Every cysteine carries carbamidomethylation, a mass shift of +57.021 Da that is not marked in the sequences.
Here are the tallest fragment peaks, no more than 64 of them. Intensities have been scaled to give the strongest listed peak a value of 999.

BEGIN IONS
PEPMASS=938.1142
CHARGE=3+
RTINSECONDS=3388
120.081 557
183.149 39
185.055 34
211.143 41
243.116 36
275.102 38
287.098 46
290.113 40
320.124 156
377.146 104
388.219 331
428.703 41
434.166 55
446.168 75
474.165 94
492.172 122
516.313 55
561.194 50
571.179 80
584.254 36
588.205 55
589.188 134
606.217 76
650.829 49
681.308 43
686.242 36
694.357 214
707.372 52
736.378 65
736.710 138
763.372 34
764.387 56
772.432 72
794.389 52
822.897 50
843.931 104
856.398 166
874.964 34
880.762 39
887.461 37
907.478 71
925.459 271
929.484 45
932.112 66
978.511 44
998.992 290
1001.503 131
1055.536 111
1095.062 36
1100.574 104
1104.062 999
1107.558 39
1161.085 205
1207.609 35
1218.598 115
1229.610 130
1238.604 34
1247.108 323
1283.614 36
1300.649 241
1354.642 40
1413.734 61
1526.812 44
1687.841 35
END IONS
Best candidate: DGFGDNPLFYCLIAEVNDQQKPSGK (0.99)
Explained intensity: 79%
Annotation: 120.081 imm(F) | 183.149 internal-PL-28 | 211.143 internal-PL | 287.098 internal-GDN | 320.124 b3 | 377.146 b4 | 388.219 y4 | 434.166 internal-FGDN | 474.165 b5-18 | 492.172 b5 | 516.313 y5 | 584.254 internal-LFYC | 588.205 b6-18 | 589.188 b6-17 | 606.217 b6 | 650.829 y12(2+) | 681.308 internal-PLFYC | 686.242 b7-17 | 707.372 y13(2+) | 772.432 y7 | 794.389 internal-PLFYCL | 843.931 y15(2+) | 880.762 y23(3+) | 887.461 y8 | 925.459 y16(2+) | 932.112 p-18(3+) | 998.992 y17(2+) | 1001.503 y9 | 1055.536 y18(2+) | 1095.062 y19-18(2+) | 1100.574 y10 | 1104.062 y19(2+) | 1161.085 y20(2+) | 1218.598 y21(2+) | 1229.610 y11 | 1238.604 y22-17(2+) | 1247.108 y22(2+) | 1283.614 y12-17 | 1300.649 y12 | 1413.734 y13 | 1526.812 y14

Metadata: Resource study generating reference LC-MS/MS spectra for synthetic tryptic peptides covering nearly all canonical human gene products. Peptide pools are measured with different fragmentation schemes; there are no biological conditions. The sample: run type: standard. Fragmentation: HCD. The peptides are synthetic standards.